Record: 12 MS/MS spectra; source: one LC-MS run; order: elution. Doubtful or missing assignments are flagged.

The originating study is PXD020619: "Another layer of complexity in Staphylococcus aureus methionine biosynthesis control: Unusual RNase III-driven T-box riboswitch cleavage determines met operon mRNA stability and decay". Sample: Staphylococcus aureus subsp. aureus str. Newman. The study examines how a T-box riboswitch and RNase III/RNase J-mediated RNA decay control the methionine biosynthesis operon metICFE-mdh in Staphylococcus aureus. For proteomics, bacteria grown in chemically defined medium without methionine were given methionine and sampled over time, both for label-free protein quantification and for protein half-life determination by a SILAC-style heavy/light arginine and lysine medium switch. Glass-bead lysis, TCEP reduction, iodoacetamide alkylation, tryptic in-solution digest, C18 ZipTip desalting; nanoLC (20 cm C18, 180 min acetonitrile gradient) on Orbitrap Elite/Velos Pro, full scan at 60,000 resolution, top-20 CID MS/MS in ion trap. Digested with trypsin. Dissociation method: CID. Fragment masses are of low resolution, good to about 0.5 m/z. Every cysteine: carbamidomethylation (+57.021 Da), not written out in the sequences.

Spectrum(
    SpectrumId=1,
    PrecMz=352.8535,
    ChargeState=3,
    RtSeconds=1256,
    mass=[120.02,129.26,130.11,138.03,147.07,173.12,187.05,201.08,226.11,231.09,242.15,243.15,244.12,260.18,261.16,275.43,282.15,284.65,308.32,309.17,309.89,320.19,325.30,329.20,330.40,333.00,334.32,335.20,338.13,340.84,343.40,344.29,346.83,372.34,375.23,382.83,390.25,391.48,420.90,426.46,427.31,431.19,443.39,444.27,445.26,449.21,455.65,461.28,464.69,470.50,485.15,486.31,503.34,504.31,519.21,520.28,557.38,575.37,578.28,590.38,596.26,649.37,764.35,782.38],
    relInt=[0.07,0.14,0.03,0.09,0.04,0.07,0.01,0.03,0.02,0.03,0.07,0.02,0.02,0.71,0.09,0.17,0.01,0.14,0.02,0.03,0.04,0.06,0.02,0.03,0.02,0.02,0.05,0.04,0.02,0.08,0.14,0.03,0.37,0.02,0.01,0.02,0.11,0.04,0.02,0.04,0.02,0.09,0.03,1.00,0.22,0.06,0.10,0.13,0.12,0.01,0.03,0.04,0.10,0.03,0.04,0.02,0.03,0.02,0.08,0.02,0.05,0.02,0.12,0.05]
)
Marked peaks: 147.07 (y1+ +K) | 138.03 (y2++ +K) | 390.25 (y3+ +D) | 461.28 (y4+ +A) | 231.09 (y4++) | 464.69 (y7++ +RYF) | 449.21 (b3+ +ERY) | 596.26 (b4+ +F) | 334.32 (b5++ +A) | 782.38 (b6+ +D) | 444.27 (y4-NH3+) | 590.38 (y5-H2O+) | 431.19 (b3-H2O+) | 578.28 (b4-H2O+) | 764.35 (b6-H2O+) | 346.83 (p-H2O+++) | 120.02 (imm(F)) | 445.26 (y4-NH3+ isotope)
Sequences that fit:
* ERYFADKK | high
Precursor error: -1.3 ppm | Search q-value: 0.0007 | Residues the ladder does not order: R2-Y3

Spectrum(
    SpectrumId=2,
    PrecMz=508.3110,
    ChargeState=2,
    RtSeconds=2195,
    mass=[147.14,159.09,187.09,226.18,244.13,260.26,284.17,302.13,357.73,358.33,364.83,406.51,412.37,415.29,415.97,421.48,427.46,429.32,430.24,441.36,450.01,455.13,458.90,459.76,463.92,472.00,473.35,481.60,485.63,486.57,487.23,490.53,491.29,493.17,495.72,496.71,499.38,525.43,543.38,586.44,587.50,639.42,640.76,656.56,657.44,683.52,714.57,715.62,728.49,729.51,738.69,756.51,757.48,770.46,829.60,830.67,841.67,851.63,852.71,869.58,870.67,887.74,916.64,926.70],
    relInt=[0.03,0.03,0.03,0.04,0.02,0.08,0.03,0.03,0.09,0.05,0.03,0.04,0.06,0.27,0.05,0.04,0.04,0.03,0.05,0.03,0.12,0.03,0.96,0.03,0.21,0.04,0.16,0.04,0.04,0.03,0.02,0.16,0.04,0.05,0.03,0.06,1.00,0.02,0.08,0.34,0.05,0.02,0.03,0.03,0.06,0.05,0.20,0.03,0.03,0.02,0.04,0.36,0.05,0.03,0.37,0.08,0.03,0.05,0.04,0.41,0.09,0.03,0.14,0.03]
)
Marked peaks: 147.14 (y1+ +K) | 260.26 (y2+ +I) | 473.35 (y4+ +NV) | 586.44 (y5+ +I) | 714.57 (y6+ +K) | 357.73 (y6++) | 829.60 (y7+ +D) | 415.29 (y7++) | 916.64 (y8+ +S) | 458.90 (y8++) | 187.09 (b2+ +VS) | 302.13 (b3+ +D) | 430.24 (b4+ +K) | 543.38 (b5+ +I) | 657.44 (b6+ +N) | 756.51 (b7+ +V) | 869.58 (b8+ +I) | 450.01 (y8-H2O++) | 284.17 (b3-H2O+) | 412.37 (b4-H2O+) | 525.43 (b5-H2O+) | 639.42 (b6-H2O+) | 851.63 (b8-H2O+) | 159.09 (a2+) | 728.49 (a7+) | 499.38 (p-H2O++) | 587.50 (y5+ isotope) | 715.62 (y6+ isotope) | 757.48 (b7+ isotope) | 830.67 (y7+ isotope) | 852.71 (b8-H2O+ isotope) | 870.67 (b8+ isotope)
Sequences that fit:
* VSDKINVIK | high
Precursor error: +0.1 ppm | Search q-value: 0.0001 | Residues the ladder does not order: none

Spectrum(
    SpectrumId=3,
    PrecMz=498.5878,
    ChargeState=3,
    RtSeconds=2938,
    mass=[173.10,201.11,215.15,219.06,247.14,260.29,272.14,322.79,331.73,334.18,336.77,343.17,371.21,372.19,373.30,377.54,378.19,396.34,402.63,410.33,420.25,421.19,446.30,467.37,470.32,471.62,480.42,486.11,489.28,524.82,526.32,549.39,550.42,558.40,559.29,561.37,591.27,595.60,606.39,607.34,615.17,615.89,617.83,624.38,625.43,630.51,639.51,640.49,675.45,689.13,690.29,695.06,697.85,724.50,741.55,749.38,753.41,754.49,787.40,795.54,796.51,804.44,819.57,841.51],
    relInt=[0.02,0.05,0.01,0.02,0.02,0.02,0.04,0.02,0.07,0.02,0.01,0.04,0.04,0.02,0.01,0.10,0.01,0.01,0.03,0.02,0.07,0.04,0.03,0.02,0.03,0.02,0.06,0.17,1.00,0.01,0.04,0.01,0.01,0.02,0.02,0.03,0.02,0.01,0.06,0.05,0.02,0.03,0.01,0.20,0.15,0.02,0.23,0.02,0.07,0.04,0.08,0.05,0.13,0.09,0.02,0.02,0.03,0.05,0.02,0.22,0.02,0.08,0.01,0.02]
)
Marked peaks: 446.30 (y4+) | 561.37 (y5+ +D) | 675.45 (y6+ +N) | 804.44 (y7+ +E) | 624.38 (y11++) | 697.85 (y12++ +F) | 591.27 (b5+) | 690.29 (b6+ +V)
Sequences that fit:
* VFKDTVENDGEIK | high
Precursor error: +0.4 ppm | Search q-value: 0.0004 | Residues the ladder does not order: K3-T5, G10-K13

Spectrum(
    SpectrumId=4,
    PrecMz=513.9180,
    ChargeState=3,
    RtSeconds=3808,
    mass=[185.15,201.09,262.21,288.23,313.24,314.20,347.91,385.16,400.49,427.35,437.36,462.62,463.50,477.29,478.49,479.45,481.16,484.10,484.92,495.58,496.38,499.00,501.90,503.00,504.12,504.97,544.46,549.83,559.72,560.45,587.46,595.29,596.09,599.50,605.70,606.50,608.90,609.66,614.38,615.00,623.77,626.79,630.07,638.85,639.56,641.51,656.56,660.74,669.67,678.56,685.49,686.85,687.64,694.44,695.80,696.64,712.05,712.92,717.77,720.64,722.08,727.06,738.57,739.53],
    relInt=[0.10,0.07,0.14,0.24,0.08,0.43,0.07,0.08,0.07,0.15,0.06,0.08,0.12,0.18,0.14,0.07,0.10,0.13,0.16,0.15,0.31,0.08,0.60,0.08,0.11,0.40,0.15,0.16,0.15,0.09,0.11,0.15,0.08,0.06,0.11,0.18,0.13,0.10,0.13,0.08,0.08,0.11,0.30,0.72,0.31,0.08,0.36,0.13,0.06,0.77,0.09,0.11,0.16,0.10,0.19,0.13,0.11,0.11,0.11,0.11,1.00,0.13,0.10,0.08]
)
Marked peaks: 630.07 (y7+) | 314.20 (b4+) | 385.16 (b5+ +A) | 427.35 (b11++) | 481.16 (b7-H2O+) | 595.29 (b8-NH3+)
Sequences that fit:
* QGAGAGGLIGAGPPSGEGS | fairly high
Precursor error: -0.2 ppm | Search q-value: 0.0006 | Residues the ladder does not order: Q1-G4, G6-A11, P13-S19

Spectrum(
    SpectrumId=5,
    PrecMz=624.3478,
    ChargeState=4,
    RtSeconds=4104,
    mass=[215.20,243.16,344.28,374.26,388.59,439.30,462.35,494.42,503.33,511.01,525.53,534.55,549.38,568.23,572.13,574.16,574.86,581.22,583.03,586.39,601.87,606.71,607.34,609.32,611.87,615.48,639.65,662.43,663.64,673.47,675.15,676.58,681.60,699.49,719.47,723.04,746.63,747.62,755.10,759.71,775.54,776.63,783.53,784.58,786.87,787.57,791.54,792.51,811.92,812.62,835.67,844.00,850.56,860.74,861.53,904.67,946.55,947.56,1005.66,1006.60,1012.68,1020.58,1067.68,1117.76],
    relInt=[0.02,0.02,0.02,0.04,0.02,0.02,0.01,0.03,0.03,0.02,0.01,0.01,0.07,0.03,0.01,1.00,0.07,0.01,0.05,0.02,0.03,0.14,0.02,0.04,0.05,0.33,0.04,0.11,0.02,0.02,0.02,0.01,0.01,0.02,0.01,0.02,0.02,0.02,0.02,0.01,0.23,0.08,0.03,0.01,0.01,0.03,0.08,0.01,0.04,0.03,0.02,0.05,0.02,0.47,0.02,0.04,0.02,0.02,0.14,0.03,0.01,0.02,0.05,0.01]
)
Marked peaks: 1020.58 (y8+) | 583.03 (y10++ +GS) | 675.15 (y12++ +AI) | 755.10 (y13++ +C) | 811.92 (y15++ +GG) | 860.74 (y16++ +P) | 662.43 (b7+) | 775.54 (b8+ +L) | 609.32 (b13++) | 243.16 (y2-NH3+) | 574.16 (b12++ or y16+++) | 776.63 (b8+ isotope)
Sequences that fit:
* LGHAIVALPGGCAIGSRPIEQHIK | fairly high
Precursor error: -0.7 ppm | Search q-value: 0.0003 | Residues the ladder does not order: L1-A7, G15-S16, R17-K24

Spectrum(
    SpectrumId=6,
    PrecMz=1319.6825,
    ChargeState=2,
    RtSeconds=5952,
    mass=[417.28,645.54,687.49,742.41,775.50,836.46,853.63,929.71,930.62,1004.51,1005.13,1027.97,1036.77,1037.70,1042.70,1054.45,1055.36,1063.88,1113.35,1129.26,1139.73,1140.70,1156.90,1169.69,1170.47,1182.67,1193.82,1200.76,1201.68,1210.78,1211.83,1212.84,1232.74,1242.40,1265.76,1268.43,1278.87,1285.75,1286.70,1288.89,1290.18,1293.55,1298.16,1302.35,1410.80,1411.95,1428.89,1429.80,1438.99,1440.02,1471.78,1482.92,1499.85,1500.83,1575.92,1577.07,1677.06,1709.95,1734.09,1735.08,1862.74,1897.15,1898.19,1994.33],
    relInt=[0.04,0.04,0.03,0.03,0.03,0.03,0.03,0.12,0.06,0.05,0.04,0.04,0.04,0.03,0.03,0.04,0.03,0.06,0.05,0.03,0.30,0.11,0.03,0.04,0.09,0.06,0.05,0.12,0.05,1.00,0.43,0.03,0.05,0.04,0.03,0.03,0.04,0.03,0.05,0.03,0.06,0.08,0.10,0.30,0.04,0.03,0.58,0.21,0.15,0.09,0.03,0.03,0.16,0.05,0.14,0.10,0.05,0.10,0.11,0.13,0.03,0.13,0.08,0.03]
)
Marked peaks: 417.28 (y3+ +NKR) | 645.54 (y5+ +VE) | 929.71 (y7+ +HF) | 1042.70 (y8+ +I) | 1139.73 (y9+ +P) | 1210.78 (y10+ +A) | 1438.99 (y12+ +ID) | 1575.92 (y13+ +H) | 1677.06 (y14+ +T) | 1734.09 (y15+ +G) | 1897.15 (y16+ +Y) | 1113.35 (y19++ +VTQ) | 1169.69 (y20++ +I) | 742.41 (b6+) | 1200.76 (b10+) | 1428.89 (b12+ +ID) | 1499.85 (b13+ +A) | 1709.95 (b15+ +PI) | 1232.74 (b21++) | 775.50 (y6-NH3+) | 1193.82 (y10-NH3+) | 1182.67 (b10-H2O+) | 1410.80 (b12-H2O+) | 1482.92 (b13-NH3+) | 1285.75 (a11+) | 930.62 (y7+ isotope) | 1140.70 (y9+ isotope) | 1201.68 (b10+ isotope) | 1211.83 (y10+ isotope) | 1429.80 (b12+ isotope) | 1440.02 (y12+ isotope) | 1500.83 (b13+ isotope) | 1577.07 (y13+ isotope) | 1735.08 (y15+ isotope) | 1898.19 (y16+ isotope)
Sequences that fit:
* WNIVTQYGTHIDAPIHFVENKR | high
Precursor error: +2.0 ppm | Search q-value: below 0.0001 | Residues the ladder does not order: W1-N2, V4-Q6, I11-D12, H16-F17, V18-E19, N20-K21

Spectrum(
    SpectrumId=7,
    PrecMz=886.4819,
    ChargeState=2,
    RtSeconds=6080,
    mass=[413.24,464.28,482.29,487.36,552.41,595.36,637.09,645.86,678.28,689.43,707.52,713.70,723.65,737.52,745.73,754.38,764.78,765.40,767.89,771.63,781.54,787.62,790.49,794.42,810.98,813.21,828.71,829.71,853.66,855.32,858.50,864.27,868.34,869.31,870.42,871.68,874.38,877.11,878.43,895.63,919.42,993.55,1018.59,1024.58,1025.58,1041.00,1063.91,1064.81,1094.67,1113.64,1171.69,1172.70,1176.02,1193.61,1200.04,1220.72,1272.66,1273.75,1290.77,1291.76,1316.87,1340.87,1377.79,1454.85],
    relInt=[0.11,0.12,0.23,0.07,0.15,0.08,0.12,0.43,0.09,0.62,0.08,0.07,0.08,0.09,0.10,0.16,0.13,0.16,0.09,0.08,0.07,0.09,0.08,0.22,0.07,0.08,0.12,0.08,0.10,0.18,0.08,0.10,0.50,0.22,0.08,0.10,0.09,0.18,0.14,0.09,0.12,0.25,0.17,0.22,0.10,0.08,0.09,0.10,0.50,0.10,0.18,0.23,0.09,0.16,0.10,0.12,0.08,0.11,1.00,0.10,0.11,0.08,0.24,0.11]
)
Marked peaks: 552.41 (y4+) | 765.40 (y6+ +NV) | 878.43 (y7+ +L) | 993.55 (y8+ +D) | 1094.67 (y9+ +T) | 1193.61 (y10+ +V) | 1290.77 (y11+ +P) | 645.86 (y11++) | 1377.79 (y12+ +S) | 689.43 (y12++) | 482.29 (b5+) | 678.28 (b7+ +PV) | 1220.72 (b12+) | 1272.66 (y11-H2O+) | 1273.75 (y11-NH3+) | 464.28 (b5-H2O+) | 1291.76 (y11+ isotope)
Sequences that fit:
* [Gln->pyro-Glu]-QGIISPVTDLNVNYKK | high
Precursor error: -1.3 ppm | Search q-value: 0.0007 | Residues the ladder does not order: Q1-I4, N11-V12, N13-K16

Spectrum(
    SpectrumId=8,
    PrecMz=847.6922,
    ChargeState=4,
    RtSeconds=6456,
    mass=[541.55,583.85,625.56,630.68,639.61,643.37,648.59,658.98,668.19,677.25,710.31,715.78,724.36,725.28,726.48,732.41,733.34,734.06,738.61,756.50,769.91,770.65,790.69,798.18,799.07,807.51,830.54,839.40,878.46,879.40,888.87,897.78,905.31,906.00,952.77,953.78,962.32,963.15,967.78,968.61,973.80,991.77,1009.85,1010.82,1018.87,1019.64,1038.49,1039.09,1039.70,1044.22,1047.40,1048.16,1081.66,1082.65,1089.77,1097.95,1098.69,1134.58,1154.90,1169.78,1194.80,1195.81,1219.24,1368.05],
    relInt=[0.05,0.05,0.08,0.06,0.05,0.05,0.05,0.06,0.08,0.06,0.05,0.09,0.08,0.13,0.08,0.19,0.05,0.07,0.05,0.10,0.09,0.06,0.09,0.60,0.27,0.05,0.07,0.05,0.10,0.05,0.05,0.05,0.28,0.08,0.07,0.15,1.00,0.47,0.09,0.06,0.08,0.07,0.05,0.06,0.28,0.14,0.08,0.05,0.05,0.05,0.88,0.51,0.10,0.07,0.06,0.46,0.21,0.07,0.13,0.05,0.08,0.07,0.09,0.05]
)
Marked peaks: 724.36 (y6+) | 798.18 (y14++) | 905.31 (y16++ +DV) | 962.32 (y17++ +N) | 1018.87 (y18++ +I) | 1047.40 (y19++ +G) | 1097.95 (y20++ +T) | 732.41 (y20+++) | 769.91 (y21+++ +I) | 878.46 (y24+++ +PVE) | 756.50 (b8+) | 1081.66 (b11+ +PVE) | 1194.80 (b12+ +I) | 790.69 (b16++) | 897.78 (b18++ +DV) | 1082.65 (b11+ isotope) | 1195.81 (b12+ isotope)
Sequences that fit:
* IKTAGPSTPVEITGINDVPQAGDRFVVFSDEK | fairly high
Precursor error: +1.1 ppm | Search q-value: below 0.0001 | Residues the ladder does not order: I1-T8, P9-E11, D17-V18, P19-V26, V27-K32

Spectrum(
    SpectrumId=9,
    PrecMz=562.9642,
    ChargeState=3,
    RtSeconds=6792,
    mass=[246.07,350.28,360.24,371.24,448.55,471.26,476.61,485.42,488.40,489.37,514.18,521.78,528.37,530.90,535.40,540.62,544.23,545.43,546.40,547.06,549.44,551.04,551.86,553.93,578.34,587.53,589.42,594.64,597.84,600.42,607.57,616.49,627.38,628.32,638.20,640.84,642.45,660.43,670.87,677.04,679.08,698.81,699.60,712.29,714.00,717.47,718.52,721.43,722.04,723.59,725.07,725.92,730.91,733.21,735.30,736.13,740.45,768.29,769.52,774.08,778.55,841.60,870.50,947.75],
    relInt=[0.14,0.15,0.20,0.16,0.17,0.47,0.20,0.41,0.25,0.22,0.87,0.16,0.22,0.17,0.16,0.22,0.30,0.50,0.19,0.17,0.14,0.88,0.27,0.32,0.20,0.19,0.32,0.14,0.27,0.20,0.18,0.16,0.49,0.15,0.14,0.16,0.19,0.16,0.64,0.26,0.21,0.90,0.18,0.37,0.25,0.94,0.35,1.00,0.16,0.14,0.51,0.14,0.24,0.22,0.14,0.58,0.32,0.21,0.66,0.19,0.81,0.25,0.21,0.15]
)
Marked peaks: 514.18 (y4+) | 627.38 (y5+ +L) | 740.45 (y6+ +L) | 841.60 (y7+ +T) | 670.87 (y11++) | 721.43 (y12++ +T) | 778.55 (y13++ +N) | 246.07 (b2+ +MN) | 717.47 (b6+) | 530.90 (b9++ +ETL) | 587.53 (b10++ +L) | 628.32 (y5+ isotope) | 718.52 (b6+ isotope)
Sequences that fit:
* MNTEKLETLLGFYK | high
Precursor error: +0.5 ppm | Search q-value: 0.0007 | Residues the ladder does not order: E4-L6, G11-K14

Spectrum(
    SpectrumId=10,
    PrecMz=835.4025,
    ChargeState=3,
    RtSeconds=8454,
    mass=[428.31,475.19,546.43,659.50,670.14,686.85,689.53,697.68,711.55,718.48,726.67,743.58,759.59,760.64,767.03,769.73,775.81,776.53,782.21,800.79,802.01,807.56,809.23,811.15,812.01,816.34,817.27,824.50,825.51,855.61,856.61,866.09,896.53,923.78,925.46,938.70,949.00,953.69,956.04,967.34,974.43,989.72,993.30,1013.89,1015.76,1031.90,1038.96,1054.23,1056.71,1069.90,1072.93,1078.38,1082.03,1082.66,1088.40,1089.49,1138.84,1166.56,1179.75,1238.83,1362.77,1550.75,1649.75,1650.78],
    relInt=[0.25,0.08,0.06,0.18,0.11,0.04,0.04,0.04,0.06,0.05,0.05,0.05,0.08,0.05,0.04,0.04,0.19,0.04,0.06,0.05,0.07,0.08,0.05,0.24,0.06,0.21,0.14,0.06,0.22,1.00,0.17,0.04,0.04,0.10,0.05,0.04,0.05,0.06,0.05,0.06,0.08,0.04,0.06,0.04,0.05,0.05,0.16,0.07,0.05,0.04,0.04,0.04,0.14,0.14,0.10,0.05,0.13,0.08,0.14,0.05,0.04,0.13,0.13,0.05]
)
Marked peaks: 855.61 (y6+) | 428.31 (y6++) | 974.43 (y16++) | 1038.96 (y17++ +K) | 1082.03 (y18++ +S) | 1138.84 (y19++ +L) | 1649.75 (b15+) | 825.51 (b15++) | 670.14 (b6-H2O+) | 816.34 (b15-H2O++) | 759.59 (y19+++ or b14++) | 856.61 (y6+ isotope) | 1650.78 (b15+ isotope)
Sequences that fit:
* MPLSKMNMLGLGNMMMRYVMR | medium

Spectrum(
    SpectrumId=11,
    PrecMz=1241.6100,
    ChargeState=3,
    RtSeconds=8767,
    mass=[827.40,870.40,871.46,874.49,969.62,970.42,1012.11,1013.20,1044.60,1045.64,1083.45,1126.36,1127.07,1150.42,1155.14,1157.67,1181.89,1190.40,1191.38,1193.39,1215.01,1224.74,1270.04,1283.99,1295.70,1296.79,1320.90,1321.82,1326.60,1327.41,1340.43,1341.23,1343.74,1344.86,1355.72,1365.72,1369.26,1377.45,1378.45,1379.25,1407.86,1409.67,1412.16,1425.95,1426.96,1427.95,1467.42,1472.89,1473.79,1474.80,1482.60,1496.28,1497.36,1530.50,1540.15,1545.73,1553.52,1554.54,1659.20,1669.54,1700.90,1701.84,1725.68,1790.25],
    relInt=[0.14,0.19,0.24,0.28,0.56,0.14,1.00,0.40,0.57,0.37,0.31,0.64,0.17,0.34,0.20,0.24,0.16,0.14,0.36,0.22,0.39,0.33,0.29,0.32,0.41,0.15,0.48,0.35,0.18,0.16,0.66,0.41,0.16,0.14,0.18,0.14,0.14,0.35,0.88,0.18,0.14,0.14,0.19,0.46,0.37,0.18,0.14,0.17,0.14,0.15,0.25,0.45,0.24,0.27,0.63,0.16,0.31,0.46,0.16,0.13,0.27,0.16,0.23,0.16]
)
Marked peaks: 874.49 (y7+) | 1044.60 (y9+ +GL) | 1157.67 (y10+ +I) | 1343.74 (y11+ +W) | 1472.89 (y12+ +E) | 1700.90 (y14+ +ID) | 1150.42 (y19++) | 1215.01 (y20++ +E) | 1320.90 (y22++ +PD) | 1553.52 (y26++) | 1155.14 (y29+++ +EDI) | 870.40 (b7+) | 969.62 (b8+ +V) | 1083.45 (b9+ +N) | 1295.70 (b11+ +PD) | 1012.11 (b17++) | 1126.36 (b19++ +ID) | 1283.99 (b21++ +EW) | 1340.43 (b22++ +I) | 1530.50 (b26-H2O++) | 1045.64 (y9+ isotope) | 1296.79 (b11+ isotope) | 1344.86 (y11+ isotope) | 1473.79 (y12+ isotope) | 1701.84 (y14+ isotope)
Sequences that fit:
* FIEDIDHVNPDEVRVEDIDEWIGLLDQLEEK | fairly high
Precursor error: +2.2 ppm | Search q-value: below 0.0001 | Residues the ladder does not order: F1-I2, E3-I5, D6-H7, P10-D11, V13-D17, I18-D19, G23-L24, L25-K31

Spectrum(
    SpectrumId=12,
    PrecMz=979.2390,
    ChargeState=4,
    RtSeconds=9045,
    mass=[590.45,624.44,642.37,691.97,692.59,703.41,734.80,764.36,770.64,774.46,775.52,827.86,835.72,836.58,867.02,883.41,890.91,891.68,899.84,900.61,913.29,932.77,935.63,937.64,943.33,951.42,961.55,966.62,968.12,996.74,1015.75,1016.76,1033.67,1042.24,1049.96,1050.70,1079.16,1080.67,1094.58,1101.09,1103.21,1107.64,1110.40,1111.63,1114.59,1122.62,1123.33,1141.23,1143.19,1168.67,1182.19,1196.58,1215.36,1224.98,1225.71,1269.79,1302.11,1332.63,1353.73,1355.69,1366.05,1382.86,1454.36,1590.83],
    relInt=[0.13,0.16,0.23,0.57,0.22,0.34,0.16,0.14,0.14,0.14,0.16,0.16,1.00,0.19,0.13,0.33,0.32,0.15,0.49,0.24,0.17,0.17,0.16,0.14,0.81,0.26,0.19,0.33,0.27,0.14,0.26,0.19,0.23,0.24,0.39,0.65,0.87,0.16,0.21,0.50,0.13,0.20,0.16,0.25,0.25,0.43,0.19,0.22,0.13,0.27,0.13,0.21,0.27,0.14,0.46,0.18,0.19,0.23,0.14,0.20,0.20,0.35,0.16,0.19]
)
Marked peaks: 590.45 (y5+) | 703.41 (y6+ +L) | 774.46 (y7+ +A) | 937.64 (y8+ +Y) | 835.72 (y15++) | 943.33 (y17++ +SQ) | 883.41 (b9+) | 996.74 (b10+ +I) | 1111.63 (b11+ +D) | 1382.86 (b14+ +TAV) | 1015.75 (b21++) | 1123.33 (b23++ +SQ) | 1215.36 (b25++ +PS) | 1196.58 (y10-NH3+) | 1094.58 (b11-NH3+) | 899.84 (b19-H2O++ or y16++) | 1049.96 (y19++ or b22-H2O++)
Sequences that fit:
* QAIDAGVDIIDTAVASMSGLTSQPSANSLYYALNGFPR | fairly high
Precursor error: +1.7 ppm | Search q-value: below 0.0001 | Residues the ladder does not order: Q1-I9, T12-V14, A15-T21, S22-Q23, P24-S25, A26-Y30, N34-R38